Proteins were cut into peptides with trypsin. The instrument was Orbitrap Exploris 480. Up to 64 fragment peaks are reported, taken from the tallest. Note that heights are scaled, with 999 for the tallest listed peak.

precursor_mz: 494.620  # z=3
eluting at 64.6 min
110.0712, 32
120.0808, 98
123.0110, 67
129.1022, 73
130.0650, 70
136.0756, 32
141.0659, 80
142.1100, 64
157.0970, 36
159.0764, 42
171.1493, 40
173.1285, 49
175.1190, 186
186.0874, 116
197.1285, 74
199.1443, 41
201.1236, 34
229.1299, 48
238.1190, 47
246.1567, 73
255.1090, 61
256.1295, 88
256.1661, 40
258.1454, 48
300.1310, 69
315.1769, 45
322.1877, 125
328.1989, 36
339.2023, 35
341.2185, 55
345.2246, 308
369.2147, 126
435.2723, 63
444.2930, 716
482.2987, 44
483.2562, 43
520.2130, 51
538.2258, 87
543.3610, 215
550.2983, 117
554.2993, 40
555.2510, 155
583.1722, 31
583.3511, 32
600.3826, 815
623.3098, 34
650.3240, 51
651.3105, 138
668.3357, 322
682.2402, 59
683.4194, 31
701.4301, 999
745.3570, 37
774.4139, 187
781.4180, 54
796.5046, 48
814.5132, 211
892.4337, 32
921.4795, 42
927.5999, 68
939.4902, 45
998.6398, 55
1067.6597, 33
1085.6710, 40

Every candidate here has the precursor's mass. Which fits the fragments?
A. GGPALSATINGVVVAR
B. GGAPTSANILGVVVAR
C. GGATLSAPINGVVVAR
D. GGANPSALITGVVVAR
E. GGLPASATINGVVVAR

D; GGANPSALITGVVVAR.

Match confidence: 99%
Peak labels: 701.4301 -> y7 | 600.3826 -> y6 | 444.2930 -> y4 | 668.3357 -> b8 | 345.2246 -> y3 | 543.3610 -> y5 | 814.5132 -> y8 | 175.1190 -> y1 | 555.2510 -> b7 | 651.3105 -> b8-17 | 369.2147 -> int. PSAL | 186.0874 -> b3 | 256.1295 -> int. PSA | 538.2258 -> b7-17 | 141.0659 -> int. SA-18 | 246.1567 -> y2 | 129.1022 -> int. GV-28 | 300.1310 -> b4 | 927.5999 -> y9 | 998.6398 -> y10 | 781.4180 -> b9 | 650.3240 -> b8-18 | 258.1454 -> int. TGV | 796.5046 -> y8-18 | 229.1299 -> y2-17 | 238.1190 -> int. PSA-18 | 939.4902 -> b11 | 482.2987 -> int. PSALI | 159.0764 -> int. SA | 921.4795 -> b11-18 | 199.1443 -> int. VV | 256.1661 -> int. GVV | 171.1493 -> int. VV-28 | 1085.6710 -> y11 | 157.0970 -> int. GV | 328.1989 -> y3-17 | 1067.6597 -> y11-18 | 583.3511 -> y6-17 | 683.4194 -> y7-18